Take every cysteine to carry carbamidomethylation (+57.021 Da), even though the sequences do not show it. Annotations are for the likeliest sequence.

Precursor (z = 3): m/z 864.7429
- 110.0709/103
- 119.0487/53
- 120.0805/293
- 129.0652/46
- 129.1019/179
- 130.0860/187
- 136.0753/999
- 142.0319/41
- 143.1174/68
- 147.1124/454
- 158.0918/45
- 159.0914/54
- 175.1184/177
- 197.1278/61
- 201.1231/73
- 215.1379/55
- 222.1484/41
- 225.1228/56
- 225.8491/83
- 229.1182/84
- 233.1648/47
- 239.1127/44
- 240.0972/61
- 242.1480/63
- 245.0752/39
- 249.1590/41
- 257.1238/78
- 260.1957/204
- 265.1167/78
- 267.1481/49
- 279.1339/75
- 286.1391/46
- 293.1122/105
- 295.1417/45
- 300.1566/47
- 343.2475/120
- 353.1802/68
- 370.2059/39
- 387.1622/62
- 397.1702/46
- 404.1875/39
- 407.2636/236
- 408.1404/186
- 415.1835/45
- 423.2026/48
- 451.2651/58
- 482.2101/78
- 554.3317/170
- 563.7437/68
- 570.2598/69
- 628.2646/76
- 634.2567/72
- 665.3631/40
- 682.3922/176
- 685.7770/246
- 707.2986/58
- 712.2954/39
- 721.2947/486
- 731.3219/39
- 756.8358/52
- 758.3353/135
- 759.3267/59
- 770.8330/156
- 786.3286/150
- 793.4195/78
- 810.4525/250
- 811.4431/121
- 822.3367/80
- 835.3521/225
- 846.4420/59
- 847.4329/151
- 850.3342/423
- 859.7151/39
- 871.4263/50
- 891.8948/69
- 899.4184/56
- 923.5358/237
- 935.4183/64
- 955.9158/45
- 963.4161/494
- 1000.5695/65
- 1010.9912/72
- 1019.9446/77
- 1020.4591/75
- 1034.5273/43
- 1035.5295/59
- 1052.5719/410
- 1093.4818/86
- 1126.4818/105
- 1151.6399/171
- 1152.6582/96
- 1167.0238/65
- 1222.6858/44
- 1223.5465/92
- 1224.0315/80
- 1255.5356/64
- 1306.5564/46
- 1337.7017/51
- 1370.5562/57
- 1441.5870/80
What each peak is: F immonium (120.08) | y1-H2O (129.10) | y1-NH3 (130.09) | Y immonium (136.08) | y1 (147.11) | internal VE-CO (201.12) | internal VE (229.12) | internal LQ (242.15) | internal ED (245.08) | internal QQ (257.12) | y2 (260.20) | internal YE-CO (265.12) | internal FF-CO (267.15) | internal DAV (286.14) | internal YE (293.11) | internal FF (295.14) | internal AVE (300.16) | internal LQQ (370.21) | y3 (407.26) | internal YED (408.14) | internal EDAV (415.18) | internal QFF (423.20) | b8^2 (482.21) | y4 (554.33) | b9^2 (563.74) | b5-CH4SO (570.26) | b10^2 (628.26) | b5 (634.26) | y5-NH3 (665.36) | y5 (682.39) | b11^2 (685.78) | b12-H2O^2 (712.30) | b6 (721.29) | b13^2 (770.83) | y6-NH3 (793.42) | y6 (810.45) | a7 (822.34) | b14^2 (835.35) | b7 (850.33) | b15^2 (891.89) | b8-CH4SO (899.42) | y7 (923.54) | a8 (935.42) | b16^2 (955.92) | b8 (963.42) | b17^2 (1019.94) | y8 (1052.57) | b18^2 (1093.48) | b9 (1126.48) | y9 (1151.64) | b19^2 (1167.02) | y10 (1222.69) | b20^2 (1223.55) | b10 (1255.54) | b11-CH4SO (1306.56) | y11 (1337.70) | b11 (1370.56) | b12 (1441.59)
Possible identities: {"M(+15.99)NRTDSEIYEDAVELQQFFIK": "secure"}
Theoretical neutral mass: 2591.2214 Da
Mass error: -5.6 ppm
Bonds covered: 16 of 20
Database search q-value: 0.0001
From protein: Protein polybromo-1 (PBRM1, Q86U86)
Protein's organism: Homo sapiens

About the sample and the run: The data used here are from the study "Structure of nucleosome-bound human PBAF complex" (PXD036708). The sample analysed here came from Homo sapiens. Experimental condition: strain: Expi293F; material: purified recombinant PBAF complex bound to acetylated nucleosome; treatment: DSS cross-linking with ADP-BeF3. Digest: trypsin. Spectra from Q Exactive, fragmentation method HCD.